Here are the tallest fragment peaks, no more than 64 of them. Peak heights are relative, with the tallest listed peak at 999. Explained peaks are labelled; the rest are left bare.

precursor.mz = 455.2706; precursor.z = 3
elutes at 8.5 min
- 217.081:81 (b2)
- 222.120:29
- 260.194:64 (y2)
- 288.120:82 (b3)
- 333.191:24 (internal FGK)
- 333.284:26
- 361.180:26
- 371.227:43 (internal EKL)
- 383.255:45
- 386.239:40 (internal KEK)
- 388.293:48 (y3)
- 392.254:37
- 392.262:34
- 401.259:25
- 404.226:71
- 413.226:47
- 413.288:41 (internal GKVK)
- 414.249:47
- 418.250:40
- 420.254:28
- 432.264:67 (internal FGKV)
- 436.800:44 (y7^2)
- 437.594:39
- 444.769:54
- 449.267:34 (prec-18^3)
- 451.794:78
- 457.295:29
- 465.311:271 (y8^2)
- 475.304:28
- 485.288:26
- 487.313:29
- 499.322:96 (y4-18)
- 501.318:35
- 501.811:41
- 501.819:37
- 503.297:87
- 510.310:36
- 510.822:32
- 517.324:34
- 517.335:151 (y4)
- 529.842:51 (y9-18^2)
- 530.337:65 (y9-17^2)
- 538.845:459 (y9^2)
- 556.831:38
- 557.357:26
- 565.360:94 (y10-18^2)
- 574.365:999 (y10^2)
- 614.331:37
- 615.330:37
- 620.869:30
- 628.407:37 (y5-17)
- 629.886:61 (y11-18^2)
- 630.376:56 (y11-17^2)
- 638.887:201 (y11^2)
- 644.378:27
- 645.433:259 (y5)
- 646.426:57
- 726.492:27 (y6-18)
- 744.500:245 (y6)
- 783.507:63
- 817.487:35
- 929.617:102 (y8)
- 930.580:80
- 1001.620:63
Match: SEAFGKVKEKLK
Chance of being right: 99%
Modifications: none; Monoisotopic mass: 1362.7871 Da; Backbone bonds with an ion: 10 of 11; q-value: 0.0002; Species: Mus musculus; Observed mass: 1362.790 Da; Order not fixed by the main ion series: L11-K12

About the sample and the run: The sample was sourced from Mus musculus. Sample preparation did not include digestion with a protease. Measured on timsTOF HT.